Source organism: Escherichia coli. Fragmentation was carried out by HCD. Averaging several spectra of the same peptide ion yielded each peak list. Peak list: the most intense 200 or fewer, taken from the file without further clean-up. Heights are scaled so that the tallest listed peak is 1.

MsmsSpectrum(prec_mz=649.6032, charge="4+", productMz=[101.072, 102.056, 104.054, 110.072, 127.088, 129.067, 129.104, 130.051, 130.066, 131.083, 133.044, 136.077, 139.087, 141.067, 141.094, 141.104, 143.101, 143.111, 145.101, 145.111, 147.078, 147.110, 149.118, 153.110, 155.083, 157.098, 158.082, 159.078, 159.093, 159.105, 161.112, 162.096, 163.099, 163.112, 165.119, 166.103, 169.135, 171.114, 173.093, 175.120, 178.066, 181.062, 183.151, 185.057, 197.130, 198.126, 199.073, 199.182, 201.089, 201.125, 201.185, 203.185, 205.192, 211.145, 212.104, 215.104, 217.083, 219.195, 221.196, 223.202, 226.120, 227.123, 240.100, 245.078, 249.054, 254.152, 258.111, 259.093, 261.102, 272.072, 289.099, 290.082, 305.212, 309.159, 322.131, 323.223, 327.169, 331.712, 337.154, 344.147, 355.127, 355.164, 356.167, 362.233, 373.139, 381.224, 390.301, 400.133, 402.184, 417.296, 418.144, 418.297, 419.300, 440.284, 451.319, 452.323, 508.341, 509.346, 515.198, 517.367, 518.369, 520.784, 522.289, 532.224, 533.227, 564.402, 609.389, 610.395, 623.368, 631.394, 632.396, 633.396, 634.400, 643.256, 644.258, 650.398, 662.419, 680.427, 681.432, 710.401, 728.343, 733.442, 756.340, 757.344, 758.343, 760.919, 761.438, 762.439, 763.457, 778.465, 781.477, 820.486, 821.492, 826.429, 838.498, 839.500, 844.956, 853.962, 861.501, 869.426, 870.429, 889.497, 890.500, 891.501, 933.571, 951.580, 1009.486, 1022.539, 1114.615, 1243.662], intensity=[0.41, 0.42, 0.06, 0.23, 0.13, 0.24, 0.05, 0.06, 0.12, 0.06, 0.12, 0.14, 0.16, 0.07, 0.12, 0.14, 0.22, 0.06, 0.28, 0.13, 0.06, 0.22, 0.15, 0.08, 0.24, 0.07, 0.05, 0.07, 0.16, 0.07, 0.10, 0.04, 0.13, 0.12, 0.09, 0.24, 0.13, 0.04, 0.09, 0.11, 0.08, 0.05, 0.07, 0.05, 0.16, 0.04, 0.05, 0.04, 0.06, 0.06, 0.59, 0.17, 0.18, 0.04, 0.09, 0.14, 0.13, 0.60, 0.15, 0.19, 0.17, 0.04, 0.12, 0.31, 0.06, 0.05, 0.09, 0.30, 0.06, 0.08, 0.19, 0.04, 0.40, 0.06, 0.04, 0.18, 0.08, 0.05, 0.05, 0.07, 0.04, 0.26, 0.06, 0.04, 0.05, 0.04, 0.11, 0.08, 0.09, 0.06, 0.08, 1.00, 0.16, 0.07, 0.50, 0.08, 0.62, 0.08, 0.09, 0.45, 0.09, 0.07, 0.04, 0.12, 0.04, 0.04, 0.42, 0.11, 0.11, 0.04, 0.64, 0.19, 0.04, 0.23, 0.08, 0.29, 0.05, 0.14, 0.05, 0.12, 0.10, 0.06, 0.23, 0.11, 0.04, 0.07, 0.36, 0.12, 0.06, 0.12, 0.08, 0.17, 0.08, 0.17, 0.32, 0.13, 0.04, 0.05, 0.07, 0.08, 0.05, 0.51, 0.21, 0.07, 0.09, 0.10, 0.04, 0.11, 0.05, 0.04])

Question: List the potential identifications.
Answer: (+304.21)-IVDEQPGAEC(+57.02)QLIGTATGK(+304.21), probability 0.99

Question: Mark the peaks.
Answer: 101.072 is imm. Q, 102.056 is imm. E, 133.044 is imm. C(cam), 226.120 is internal-PGA, 227.123 is internal-PGA M+1, 240.100 is internal-GAE-H2O, 258.111 is internal-GAE, 305.212 is whole tag, 331.712 is y4-H2O++, 337.154 is internal-EQP-H2O, 344.147 is internal-VDE, 355.127 is internal-DEQ-H2O, 355.164 is internal-EQP, 356.167 is internal-EQP M+1, 373.139 is internal-DEQ, 390.301 is a1, 400.133 is internal-EC(+57.02)Q-H2O, 402.184 is internal-C(+57.02)QL, 418.144 is internal-EC(+57.02)Q, 418.297 is b1, 419.300 is b1 M+1, 451.319 is y1, 452.323 is y1 M+1, 508.341 is y2, 509.346 is y2 M+1, 515.198 is internal-PGAEC(+57.02), 517.367 is b2, 518.369 is b2 M+1, 609.389 is y3, 610.395 is y3 M+1, 632.396 is b3, 633.396 is b3 M+1, 634.400 is b3 M+2, 643.256 is internal-PGAEC(+57.02)Q, 644.258 is internal-PGAEC(+57.02)Q M+1, 662.419 is y4-H2O, 680.427 is y4, 681.432 is y4 M+1, 733.442 is a4, 761.438 is b4, 762.439 is b4 M+1, 781.477 is y5, 820.486 is y6-H2O, 821.492 is y6-H2O M+1, 838.498 is y6, 839.500 is y6 M+1, 844.956 is y14-H2O++, 853.962 is y14++, 861.501 is a5, 889.497 is b5, 890.500 is b5 M+1, 891.501 is b5 M+2, 933.571 is y7-H2O, 951.580 is y7, 1114.615 is b8, 1243.662 is b9